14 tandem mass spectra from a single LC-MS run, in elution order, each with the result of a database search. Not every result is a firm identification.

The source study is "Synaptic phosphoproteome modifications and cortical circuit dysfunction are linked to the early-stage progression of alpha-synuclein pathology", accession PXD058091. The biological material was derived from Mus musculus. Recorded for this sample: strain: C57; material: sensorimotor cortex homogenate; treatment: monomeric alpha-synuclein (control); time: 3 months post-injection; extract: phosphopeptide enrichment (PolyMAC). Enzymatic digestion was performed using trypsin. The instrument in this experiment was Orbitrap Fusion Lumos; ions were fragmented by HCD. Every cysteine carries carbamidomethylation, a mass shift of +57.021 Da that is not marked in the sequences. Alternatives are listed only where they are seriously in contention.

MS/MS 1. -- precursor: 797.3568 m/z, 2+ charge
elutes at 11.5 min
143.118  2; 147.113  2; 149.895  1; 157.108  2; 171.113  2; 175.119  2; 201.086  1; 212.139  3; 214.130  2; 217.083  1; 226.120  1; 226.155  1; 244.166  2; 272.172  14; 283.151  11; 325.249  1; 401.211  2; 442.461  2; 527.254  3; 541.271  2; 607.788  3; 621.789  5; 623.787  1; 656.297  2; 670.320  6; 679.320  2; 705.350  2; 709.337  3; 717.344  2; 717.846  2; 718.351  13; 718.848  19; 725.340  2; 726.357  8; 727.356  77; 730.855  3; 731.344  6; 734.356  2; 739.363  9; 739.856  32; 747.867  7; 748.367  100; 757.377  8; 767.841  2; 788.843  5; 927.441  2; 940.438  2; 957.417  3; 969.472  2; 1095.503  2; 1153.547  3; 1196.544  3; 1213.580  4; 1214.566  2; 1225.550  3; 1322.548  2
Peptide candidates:
1. RGS(+79.97)PEEATEREPR (moderate)
2. RGSPEEAT(+79.97)EREPR (very weak)
Precursor neutral mass: 1592.699 Da
Labelled peaks, assuming the first:
mz,ion
157.108,y1-H2O
175.119,y1
214.130,b2
272.172,y2
283.151,b3-H3PO4
401.211,y3
670.320,y12-H3PO4^2+
748.367,precursor-H3PO4^2+
788.843,precursor-NH3^2+
969.472,y8-H2O
1196.544,y10-NH3
1213.580,y10
1322.548,b11

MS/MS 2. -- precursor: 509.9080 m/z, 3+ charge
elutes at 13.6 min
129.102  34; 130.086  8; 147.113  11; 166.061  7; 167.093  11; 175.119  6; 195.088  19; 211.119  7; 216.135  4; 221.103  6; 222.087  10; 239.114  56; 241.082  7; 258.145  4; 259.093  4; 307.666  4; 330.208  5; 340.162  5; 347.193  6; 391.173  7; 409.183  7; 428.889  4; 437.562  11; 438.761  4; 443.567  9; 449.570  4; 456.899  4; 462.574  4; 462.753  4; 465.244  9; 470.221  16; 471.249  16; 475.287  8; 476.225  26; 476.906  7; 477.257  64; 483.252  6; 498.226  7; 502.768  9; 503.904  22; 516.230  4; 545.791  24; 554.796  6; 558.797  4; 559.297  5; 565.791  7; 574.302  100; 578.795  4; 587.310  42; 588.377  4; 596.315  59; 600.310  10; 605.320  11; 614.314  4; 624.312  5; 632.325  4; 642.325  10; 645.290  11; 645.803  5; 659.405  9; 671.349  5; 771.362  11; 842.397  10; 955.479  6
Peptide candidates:
1. THTS(+79.97)PPRAPSSPGR (very strong)
Share of listed intensity explained: 30%; Bonds covered: 7 of 13; Precursor neutral mass: 1526.702 Da
Labelled peaks:
mz,ion
175.119,y1
211.119,a2
221.103,b2-H2O
239.114,b2
340.162,b3
409.183,b4-H3PO4
462.753,y9^2+
476.225,y13^3+
502.768,y10-NH3^2+
503.904,precursor-H2O^3+
545.791,y11-H3PO4^2+
596.315,y12-H3PO4^2+
600.310,y6
671.349,y7

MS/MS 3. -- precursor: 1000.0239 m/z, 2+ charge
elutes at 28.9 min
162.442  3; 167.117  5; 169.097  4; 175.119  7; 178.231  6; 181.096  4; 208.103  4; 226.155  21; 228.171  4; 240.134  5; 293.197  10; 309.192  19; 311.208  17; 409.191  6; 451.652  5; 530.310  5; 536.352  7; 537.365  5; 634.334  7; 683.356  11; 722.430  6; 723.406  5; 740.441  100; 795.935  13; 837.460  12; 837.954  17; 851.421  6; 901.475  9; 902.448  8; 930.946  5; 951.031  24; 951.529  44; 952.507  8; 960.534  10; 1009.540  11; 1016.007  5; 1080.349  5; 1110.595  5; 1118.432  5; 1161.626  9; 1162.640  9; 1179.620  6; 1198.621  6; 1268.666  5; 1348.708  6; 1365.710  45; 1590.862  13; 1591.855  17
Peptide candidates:
1. KVT(+79.97)PKPASTGPDPLVQQR (very strong)
Share of listed intensity explained: 73%; Bonds covered: 10 of 17; Precursor neutral mass: 1998.033 Da
Labelled peaks:
mz,ion
169.097,internal PA
175.119,y1
226.155,internal PK
228.171,b2
311.208,b3-H3PO4
409.191,b3
530.310,y4
536.352,b5-H3PO4
634.334,b5
683.356,y13^2+
723.406,y6-NH3
740.441,y6
795.935,y15^2+
837.460,y7-H2O
951.031,precursor-H3PO4^2+
951.529,precursor-H3PO4^2+ isotope
952.507,y8
1009.540,y9
1110.595,y10
1161.626,b12-H3PO4
1179.620,y11-H2O
1268.666,y12
1348.708,y13-NH3
1365.710,y13
1590.862,y15
1591.855,y15 isotope

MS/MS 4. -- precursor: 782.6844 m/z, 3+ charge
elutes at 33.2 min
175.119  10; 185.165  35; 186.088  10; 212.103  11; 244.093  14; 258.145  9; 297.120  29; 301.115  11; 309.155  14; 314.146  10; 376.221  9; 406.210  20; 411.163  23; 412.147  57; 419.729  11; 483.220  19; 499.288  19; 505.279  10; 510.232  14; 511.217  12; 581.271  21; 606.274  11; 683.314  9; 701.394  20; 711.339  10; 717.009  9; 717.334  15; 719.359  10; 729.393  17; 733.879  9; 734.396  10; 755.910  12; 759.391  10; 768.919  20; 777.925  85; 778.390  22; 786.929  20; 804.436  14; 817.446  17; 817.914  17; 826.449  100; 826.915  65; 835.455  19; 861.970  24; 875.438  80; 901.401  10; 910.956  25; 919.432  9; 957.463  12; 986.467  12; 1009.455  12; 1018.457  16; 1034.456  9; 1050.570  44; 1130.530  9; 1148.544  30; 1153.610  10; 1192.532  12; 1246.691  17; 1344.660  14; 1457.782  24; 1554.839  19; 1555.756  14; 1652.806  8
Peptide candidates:
1. VITSDRSS(+79.97)EVGTDEALDDTQK (weak)
2. VITS(+79.97)DRSSEVGTDEALDDTQK (very weak)
3. VIT(+79.97)SDRSSEVGTDEALDDTQK (very weak)
4. VITSDRS(+79.97)SEVGTDEALDDTQK (very weak)
Precursor neutral mass: 2345.031 Da
Labelled peaks, assuming the first:
mz,ion
185.165,a2
258.145,y2-NH3
376.221,y3
606.274,y5
719.359,y6
759.391,b7
919.432,y8
957.463,b9-H3PO4
1018.457,y19-H3PO4^2+
1034.456,y9
1192.532,y11

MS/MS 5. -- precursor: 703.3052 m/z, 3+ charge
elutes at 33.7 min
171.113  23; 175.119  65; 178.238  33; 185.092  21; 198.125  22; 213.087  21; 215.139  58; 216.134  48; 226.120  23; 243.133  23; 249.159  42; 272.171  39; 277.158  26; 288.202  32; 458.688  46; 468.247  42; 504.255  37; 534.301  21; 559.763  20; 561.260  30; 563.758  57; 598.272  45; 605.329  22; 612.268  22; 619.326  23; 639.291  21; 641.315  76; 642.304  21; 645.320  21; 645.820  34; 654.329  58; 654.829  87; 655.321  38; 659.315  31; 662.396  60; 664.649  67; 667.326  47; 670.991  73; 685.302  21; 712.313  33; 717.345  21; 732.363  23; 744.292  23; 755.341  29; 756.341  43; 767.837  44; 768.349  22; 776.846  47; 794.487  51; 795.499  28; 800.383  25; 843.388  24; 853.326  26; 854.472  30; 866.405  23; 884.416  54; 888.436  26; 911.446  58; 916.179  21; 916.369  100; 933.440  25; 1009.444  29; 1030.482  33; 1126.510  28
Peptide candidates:
1. ELSKEDLS(+79.97)PICDHSQNR (strong)
Share of listed intensity explained: 31%; Bonds covered: 7 of 16; Precursor neutral mass: 2106.894 Da
Labelled peaks:
mz,ion
175.119,y1
215.139,a2
243.133,b2
458.688,y7^2+
504.255,y4
563.758,y9^2+
598.272,y10-H3PO4^2+
641.315,y5
685.302,b6-NH3
712.313,y12-H3PO4^2+
756.341,y6
776.846,y13-H3PO4^2+
884.416,y15-H3PO4^2+
916.369,y7
1126.510,y9

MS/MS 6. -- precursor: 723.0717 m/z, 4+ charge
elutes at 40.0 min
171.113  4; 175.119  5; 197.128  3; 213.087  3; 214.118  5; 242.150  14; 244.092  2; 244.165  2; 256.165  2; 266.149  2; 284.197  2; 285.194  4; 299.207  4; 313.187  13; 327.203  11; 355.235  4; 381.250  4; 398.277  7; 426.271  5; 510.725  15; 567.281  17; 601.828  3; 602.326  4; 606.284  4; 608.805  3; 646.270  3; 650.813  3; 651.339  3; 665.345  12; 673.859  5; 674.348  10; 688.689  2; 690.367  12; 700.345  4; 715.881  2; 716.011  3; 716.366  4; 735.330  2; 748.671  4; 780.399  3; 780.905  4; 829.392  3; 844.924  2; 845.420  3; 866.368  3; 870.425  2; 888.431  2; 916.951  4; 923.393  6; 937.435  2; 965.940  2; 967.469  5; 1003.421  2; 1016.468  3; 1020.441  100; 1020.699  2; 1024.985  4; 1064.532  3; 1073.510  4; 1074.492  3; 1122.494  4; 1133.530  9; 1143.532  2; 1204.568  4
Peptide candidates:
1. LQDSSDPDTGSEEEVSSRLS(+79.97)PPHSPR (moderate)
2. LQDSSDPDTGSEEEVSS(+79.97)RLSPPHSPR (very weak)
3. LQDSSDPDTGSEEEVS(+79.97)SRLSPPHSPR (very weak)
Precursor neutral mass: 2888.258 Da
Labelled peaks, assuming the first:
mz,ion
175.119,y1
242.150,b2
601.828,y11-H3PO4^2+
602.326,y11-H3PO4^2+ isotope
646.270,b6
650.813,y11^2+
690.367,y6
700.345,y12^2+
715.881,y13-H3PO4^2+
748.671,y20^3+
780.399,y14-H3PO4^2+
780.905,y14-H3PO4^2+ isotope
829.392,y14^2+
844.924,y15-H3PO4^2+
845.420,y15-H3PO4^2+ isotope
888.431,y16-H3PO4^2+
916.951,y17-H3PO4^2+
937.435,y16^2+
965.940,y17^2+
967.469,y18-H3PO4^2+
1016.468,y18^2+
1024.985,y19-H3PO4^2+
1073.510,y20-H3PO4^2+
1122.494,y20^2+
Likely also present: VAAALPGMESTQDR [z=2] - b2 171.113, b4 313.187, b5 426.271, y5 606.284, y6 735.330, y7 866.368, y8 923.393, y9 1020.441, y10 1133.530, y11 1204.568

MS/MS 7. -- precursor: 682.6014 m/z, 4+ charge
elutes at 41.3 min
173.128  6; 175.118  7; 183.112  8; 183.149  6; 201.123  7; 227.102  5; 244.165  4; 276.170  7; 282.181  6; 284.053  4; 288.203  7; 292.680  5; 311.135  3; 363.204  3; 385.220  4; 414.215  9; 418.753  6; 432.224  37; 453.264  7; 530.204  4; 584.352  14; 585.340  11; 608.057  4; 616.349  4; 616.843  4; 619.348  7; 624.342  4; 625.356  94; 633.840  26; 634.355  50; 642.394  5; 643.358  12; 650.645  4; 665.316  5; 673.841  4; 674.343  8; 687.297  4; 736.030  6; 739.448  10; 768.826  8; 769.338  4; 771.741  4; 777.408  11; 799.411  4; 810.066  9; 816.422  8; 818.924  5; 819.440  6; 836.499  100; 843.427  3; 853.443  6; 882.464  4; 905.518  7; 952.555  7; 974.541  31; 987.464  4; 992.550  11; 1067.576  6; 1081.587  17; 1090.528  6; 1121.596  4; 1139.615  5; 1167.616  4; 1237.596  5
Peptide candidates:
1. VTVPEAQAKS(+79.97)PTAGDKDGPTLPSKPR (strong)
Share of listed intensity explained: 11%; Bonds covered: 6 of 25; Precursor neutral mass: 2726.376 Da
Labelled peaks:
mz,ion
173.128,a2
175.118,y1
183.112,b2-H2O
201.123,b2
282.181,b3-H2O
292.680,y5^2+
584.352,y5
810.066,y23^3+
853.443,y17-H3PO4^2+
952.555,y9
1067.576,y10

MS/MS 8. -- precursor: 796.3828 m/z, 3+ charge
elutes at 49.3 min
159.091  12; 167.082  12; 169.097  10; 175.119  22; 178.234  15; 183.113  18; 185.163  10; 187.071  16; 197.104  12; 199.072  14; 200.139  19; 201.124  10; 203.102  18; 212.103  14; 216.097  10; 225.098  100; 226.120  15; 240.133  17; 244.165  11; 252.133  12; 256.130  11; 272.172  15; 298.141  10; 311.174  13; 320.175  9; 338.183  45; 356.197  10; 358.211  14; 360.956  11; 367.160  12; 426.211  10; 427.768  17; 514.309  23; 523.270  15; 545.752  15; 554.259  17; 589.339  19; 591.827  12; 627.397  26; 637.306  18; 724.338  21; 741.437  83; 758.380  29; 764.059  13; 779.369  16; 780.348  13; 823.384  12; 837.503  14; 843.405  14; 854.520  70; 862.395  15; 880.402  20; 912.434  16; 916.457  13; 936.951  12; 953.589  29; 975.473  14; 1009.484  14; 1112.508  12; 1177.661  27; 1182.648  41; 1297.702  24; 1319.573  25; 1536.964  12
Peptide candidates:
1. SHLGQNSSS(+79.97)LNGGDVINLRPNK (weak)
2. SHLGQNSS(+79.97)SLNGGDVINLRPNK (very weak)
Precursor neutral mass: 2386.127 Da
Labelled peaks, assuming the first:
mz,ion
197.104,a2
212.103,internal PN
225.098,b2
320.175,b3-H2O
338.183,b3
358.211,y3
427.768,y7^2+
514.309,y4
554.259,b11-H3PO4^2+
591.827,y11^2+
627.397,y5
637.306,b6
724.338,b7
741.437,y6
837.503,y7-NH3
854.520,y7
880.402,b9-H3PO4
953.589,y8
1112.508,b21-NH3^2+
1182.648,y11

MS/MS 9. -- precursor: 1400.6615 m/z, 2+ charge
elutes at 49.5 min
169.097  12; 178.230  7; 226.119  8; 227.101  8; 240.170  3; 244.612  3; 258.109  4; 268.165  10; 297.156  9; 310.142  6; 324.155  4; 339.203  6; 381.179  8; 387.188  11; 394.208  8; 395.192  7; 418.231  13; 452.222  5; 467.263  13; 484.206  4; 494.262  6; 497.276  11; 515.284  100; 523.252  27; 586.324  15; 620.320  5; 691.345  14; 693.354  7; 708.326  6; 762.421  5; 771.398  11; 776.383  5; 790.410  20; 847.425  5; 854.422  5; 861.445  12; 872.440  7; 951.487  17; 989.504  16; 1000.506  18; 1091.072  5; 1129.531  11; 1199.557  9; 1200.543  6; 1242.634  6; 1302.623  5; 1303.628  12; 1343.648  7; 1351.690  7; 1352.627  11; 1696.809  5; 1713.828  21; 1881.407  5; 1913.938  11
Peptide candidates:
1. AAAT(+79.97)PEPAVAQPDSTALEGATGQAPPSSK (very strong)
Share of listed intensity explained: 71%; Bonds covered: 9 of 28; Precursor neutral mass: 2799.308 Da
Labelled peaks:
mz,ion
169.097,internal PA
226.119,internal QP
227.101,internal PE
258.109,internal EGA
268.165,internal PAV
297.156,b4-H3PO4
324.155,internal PEP
339.203,internal PAVA
394.208,b5-H3PO4
395.192,internal PEPA
418.231,y4
467.263,internal PAVAQ
494.262,internal PEPAV
497.276,y5-H2O
515.284,y5
523.252,b6-H3PO4
586.324,y6
691.345,b8-H3PO4
771.398,y8
790.410,b9-H3PO4
854.422,y9-H2O
861.445,b10-H3PO4
872.440,y9
989.504,b11-H3PO4
1000.506,y11
1129.531,y12
1242.634,y13
1351.690,precursor-H3PO4^2+
1696.809,y18-NH3
1713.828,y18

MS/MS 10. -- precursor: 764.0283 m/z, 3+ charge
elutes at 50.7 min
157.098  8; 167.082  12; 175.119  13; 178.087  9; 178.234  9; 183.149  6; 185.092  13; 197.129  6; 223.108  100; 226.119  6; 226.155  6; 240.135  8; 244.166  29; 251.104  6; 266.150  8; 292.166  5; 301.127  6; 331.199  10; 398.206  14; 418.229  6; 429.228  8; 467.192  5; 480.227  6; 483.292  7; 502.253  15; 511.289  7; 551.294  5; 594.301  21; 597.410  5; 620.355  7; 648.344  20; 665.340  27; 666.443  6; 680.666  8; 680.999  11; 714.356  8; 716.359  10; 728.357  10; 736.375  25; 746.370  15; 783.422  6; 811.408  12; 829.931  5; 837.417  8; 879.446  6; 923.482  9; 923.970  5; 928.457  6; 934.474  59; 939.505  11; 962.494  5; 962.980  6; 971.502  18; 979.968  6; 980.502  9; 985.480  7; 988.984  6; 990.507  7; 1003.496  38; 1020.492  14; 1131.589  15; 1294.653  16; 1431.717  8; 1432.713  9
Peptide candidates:
1. SYPSVNIHYKS(+79.97)PTAAGFSQR (very strong)
Share of listed intensity explained: 65%; Bonds covered: 8 of 19; Precursor neutral mass: 2289.063 Da
Labelled peaks:
mz,ion
157.098,internal PS-CO
167.082,internal PS-H2O
175.119,y1
185.092,internal PS
223.108,a2
251.104,b2
292.166,internal YK
398.206,internal PSVN
429.228,internal HYK
502.253,y10-H3PO4^2+
511.289,internal PSVNI
594.301,y5
648.344,internal PSVNIH
665.340,y6
680.666,y18^3+
680.999,y18^3+ isotope
716.359,y13-H3PO4^2+
736.375,y7
829.931,y15-H3PO4^2+
837.417,y8
928.457,y16^2+
934.474,y9
971.502,y18-H3PO4^2+
1003.496,y10-H3PO4
1020.492,y18^2+
1131.589,y11-H3PO4
1294.653,y12-H3PO4
1431.717,y13-H3PO4
1432.713,y13-H3PO4 isotope

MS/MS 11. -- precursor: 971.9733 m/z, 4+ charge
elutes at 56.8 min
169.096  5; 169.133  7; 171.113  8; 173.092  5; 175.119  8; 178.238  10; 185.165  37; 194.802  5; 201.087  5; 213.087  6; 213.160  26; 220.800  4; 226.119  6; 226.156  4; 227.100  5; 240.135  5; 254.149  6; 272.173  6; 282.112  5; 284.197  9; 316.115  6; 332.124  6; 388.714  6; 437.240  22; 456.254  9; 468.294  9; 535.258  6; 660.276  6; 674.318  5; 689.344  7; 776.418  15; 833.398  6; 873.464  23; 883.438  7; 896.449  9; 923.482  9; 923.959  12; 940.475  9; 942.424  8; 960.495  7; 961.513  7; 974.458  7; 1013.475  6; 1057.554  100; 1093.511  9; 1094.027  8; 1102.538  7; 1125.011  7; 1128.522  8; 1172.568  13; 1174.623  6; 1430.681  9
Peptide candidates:
1. LVAEDSFAGPVLQEKPSASS(+79.97)PQHSAVDPSPPAAGHAPR (weak)
2. LVAEDSFAGPVLQEKPSAS(+79.97)SPQHSAVDPSPPAAGHAPR (very weak)
3. LVAEDSFAGPVLQEKPS(+79.97)ASSPQHSAVDPSPPAAGHAPR (very weak)
Precursor neutral mass: 3883.864 Da
Labelled peaks, assuming the first:
mz,ion
169.096,internal PA
171.113,internal VA
173.092,internal AE-CO
175.119,y1
185.165,a2
201.087,internal AE
213.087,internal DP
213.160,b2
226.119,internal PQ
226.156,internal KP
240.135,internal PAA
254.149,internal GPV
272.173,y2
284.197,b3
316.115,internal AED
388.714,y8^2+
437.240,y9^2+
776.418,y8
833.398,b8
873.464,y9
896.449,y18^2+
960.495,y10
974.458,y20-H3PO4^2+
1057.554,y11
1093.511,y22-H2O^2+
1172.568,y12

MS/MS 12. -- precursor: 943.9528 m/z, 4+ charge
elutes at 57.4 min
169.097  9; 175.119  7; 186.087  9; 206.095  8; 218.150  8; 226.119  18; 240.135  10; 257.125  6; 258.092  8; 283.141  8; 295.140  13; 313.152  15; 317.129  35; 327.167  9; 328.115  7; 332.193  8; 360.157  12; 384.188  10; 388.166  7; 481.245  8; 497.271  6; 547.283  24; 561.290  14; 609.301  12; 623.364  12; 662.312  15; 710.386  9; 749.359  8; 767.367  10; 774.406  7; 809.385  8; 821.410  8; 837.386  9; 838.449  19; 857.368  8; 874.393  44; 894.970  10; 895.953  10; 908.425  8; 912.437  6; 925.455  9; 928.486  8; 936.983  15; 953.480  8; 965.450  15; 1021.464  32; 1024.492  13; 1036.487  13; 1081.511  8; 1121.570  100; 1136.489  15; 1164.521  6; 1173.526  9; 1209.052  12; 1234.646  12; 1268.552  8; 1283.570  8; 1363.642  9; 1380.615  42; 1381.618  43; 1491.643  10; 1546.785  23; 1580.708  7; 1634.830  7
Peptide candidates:
1. GS(+79.97)PGSIQGTPCPGTQLGPQPAASPSQLPADQSPHTLR (weak)
2. GSPGS(+79.97)IQGTPCPGTQLGPQPAASPSQLPADQSPHTLR (very weak)
3. GSPGSIQGT(+79.97)PCPGTQLGPQPAASPSQLPADQSPHTLR (very weak)
Precursor neutral mass: 3771.782 Da
Labelled peaks, assuming the first:
mz,ion
175.119,y1
240.135,internal PAA
283.141,internal GPQ
295.140,internal PSQ-H2O
313.152,internal PSQ
327.167,internal PAAS
384.188,internal QGTP
481.245,b6-H3PO4
497.271,internal PGTQL
561.290,y10^2+
609.301,b7-H3PO4
623.364,y5
710.386,y6
767.367,b9-H3PO4
838.449,y7
936.983,y18^2+
953.480,y8
1121.570,y10
1234.646,y11
1546.785,y14

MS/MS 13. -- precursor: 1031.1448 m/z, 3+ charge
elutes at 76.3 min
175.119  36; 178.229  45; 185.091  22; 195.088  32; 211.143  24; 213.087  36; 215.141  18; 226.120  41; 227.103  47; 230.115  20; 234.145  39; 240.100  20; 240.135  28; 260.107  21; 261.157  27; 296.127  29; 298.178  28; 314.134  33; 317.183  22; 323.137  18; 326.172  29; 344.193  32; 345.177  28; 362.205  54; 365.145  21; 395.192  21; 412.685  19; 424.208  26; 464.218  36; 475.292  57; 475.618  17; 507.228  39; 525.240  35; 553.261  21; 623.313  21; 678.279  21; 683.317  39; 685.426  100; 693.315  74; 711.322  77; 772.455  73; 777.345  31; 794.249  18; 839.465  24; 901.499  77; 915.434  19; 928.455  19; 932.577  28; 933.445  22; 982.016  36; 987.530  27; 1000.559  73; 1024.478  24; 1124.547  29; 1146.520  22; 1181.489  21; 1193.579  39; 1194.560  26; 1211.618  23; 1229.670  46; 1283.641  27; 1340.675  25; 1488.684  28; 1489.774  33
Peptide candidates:
1. GHTQTWPDTSS(+79.97)PEVMQTQVESPLLQSK (weak)
2. GHTQTWPDTS(+79.97)SPEVMQTQVESPLLQSK (very weak)
3. GHTQTWPDT(+79.97)SSPEVMQTQVESPLLQSK (very weak)
Precursor neutral mass: 3090.413 Da
Labelled peaks, assuming the first:
mz,ion
195.088,b2
234.145,y2
296.127,internal PDT-H2O
298.178,internal SPL
314.134,internal PDT
326.172,internal PEV
344.193,y3-H2O
345.177,y3-NH3
362.205,y3
475.292,y4
507.228,b5-H2O
525.240,b5
685.426,y6
693.315,b6-H2O
711.322,b6
772.455,y7
901.499,y8
1000.559,y9
1229.670,y11

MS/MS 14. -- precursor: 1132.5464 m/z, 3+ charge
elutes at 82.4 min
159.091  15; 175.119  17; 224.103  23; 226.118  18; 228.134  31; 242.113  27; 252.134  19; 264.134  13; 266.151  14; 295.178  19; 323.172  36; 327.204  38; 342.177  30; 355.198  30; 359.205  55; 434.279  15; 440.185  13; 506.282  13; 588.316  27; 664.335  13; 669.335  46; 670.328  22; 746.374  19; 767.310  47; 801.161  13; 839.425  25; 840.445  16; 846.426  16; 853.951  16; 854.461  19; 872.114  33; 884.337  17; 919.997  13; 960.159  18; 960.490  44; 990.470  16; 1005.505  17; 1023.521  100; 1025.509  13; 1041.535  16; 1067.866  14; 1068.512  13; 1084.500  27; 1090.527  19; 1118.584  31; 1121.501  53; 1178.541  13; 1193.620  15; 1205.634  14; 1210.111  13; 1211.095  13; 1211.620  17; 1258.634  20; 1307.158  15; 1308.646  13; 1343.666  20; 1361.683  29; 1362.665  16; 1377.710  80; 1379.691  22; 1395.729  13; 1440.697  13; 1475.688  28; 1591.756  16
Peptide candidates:
1. LNNLSPASHLASSS(+79.97)PPPGLPSGLPSGLPSGS(+79.97)PSR (weak)
2. LNNLSPASHLASS(+79.97)SPPPGLPSGLPSGLPSGS(+79.97)PSR (very weak)
3. LNNLSPASHLASSS(+79.97)PPPGLPSGLPSGLPS(+79.97)GSPSR (very weak)
4. LNNLS(+79.97)PASHLASSSPPPGLPSGLPSGLPSGS(+79.97)PSR (very weak)
Precursor neutral mass: 3394.617 Da
Labelled peaks, assuming the first:
mz,ion
175.119,y1
224.103,internal PSG-H2O
228.134,b2
242.113,internal PSG
252.134,internal PPG
342.177,b3
355.198,internal GLPS
359.205,y3
669.335,y7-H3PO4
767.310,y7
919.997,y20-H3PO4^2+
1023.521,y11-H3PO4
1090.527,y23-H3PO4^2+
1121.501,y11
1193.620,y13-H3PO4
1205.634,b12
1361.683,b14-H3PO4
1377.710,y15-H3PO4
1475.688,y15